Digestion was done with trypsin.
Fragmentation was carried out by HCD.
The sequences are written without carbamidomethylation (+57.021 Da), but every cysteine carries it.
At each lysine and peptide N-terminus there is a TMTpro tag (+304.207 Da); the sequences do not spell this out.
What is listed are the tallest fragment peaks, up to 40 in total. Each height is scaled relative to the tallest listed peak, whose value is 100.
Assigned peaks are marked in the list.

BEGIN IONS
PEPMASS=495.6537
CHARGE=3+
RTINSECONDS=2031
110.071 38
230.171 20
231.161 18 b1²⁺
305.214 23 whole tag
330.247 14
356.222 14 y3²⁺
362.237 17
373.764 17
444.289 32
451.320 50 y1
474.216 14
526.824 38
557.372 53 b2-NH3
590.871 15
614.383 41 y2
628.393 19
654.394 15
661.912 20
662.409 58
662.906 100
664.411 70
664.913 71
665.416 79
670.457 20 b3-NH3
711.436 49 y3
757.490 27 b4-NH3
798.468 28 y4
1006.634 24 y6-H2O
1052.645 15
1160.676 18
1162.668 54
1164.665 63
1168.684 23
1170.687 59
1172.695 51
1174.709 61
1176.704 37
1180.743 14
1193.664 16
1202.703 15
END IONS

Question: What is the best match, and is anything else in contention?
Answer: RLISPYK
Reliability: almost certain, 99%